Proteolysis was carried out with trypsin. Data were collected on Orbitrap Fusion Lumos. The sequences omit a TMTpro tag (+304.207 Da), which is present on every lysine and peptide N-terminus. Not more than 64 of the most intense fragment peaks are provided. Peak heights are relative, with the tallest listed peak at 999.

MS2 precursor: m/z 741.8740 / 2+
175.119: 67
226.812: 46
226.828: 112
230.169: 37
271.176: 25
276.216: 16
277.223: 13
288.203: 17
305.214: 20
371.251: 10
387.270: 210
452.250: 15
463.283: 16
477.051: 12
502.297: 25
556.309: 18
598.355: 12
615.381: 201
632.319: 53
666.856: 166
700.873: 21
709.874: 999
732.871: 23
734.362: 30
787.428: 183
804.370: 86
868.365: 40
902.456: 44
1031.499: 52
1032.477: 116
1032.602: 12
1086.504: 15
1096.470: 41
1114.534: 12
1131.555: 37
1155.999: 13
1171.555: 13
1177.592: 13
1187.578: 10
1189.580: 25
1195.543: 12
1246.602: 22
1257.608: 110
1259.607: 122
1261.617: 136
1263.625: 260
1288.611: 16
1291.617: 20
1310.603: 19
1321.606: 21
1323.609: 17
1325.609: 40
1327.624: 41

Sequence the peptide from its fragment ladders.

The precursor at m/z 741.8740 with charge 2+ has a neutral mass of 1481.733 Da.

y ladder from the C-terminus, baseline water + proton = 19.018:
y1 175.119: +156.101 = R
y2 288.203: +113.084 = L/I
y3 387.270: +99.067 = V
y4 502.297: +115.027 = D
y5 615.381: +113.084 = L/I
y7 787.428: +172.047 = a gap that fits D + G (order open)
y8 902.456: +115.028 = D
y9 1031.499: +129.043 = E
Delta (MH+ - last y): 451.24 = M(+15.99) with the terminal +304.21

Reading the b ions from the N-terminus, with a proton (1.007) as the start:
b1 452.250: +451.243 = M(+15.99) with the terminal +304.21
b? 868.365: +416.115 = residues not identified by this step
b? 1096.470: +228.105 = a gap that fits D + L/I, or E + V, or M + P, or N + N (order open)
b? 1195.543: +99.073 = V
End of the b ladder to MH+ - H2O: 269.19 = a gap that fits L/I + R (order open)

From these steps alone: M[Oxidation]ED<gap 172.047>LDVLR. I and L are not distinguished.

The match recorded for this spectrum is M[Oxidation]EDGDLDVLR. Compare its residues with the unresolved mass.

- GD: calculated 172.048, observed 172.047
The peptide's calculated mass is 1481.736 Da.

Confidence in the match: 0.99
Peak labels: [(175.119, "y1"), (271.176, "y2-NH3"), (288.203, "y2"), (305.214, "tag ion"), (387.270, "y3"), (452.250, "b1"), (502.297, "y4"), (598.355, "y5-NH3"), (615.381, "y5"), (632.319, "b3-CH4SO"), (709.874, "parent-CH4SO²⁺"), (732.871, "parent-H2O²⁺"), (787.428, "y7"), (804.370, "b5-CH4SO"), (868.365, "b5"), (902.456, "y8"), (1031.499, "y9"), (1032.477, "b7-CH4SO"), (1096.470, "b7"), (1195.543, "b8")]